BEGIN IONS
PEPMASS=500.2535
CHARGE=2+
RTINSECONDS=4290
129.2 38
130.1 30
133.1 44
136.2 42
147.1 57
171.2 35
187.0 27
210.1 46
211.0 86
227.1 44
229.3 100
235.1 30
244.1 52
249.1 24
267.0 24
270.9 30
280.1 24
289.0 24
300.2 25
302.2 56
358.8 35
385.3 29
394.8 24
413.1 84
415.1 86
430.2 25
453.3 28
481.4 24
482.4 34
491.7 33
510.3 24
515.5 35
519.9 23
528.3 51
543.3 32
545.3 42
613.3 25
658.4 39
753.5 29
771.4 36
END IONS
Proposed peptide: [-17.0265]-QVTTPDVEK
Probability correct: 0.60
Other candidates: something else, 0.40
Fragment ions: y1 at 147.1, b2 at 211.0, b4 at 413.1, b5 at 510.3

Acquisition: Source organism: Homo sapiens. Recorded for this sample: material: cerebrospinal fluid; time: first demyelinating attack. Cleaved with trypsin. MS/MS acquired on Orbitrap Fusion. Expect fragment mass errors of up to 0.5 m/z.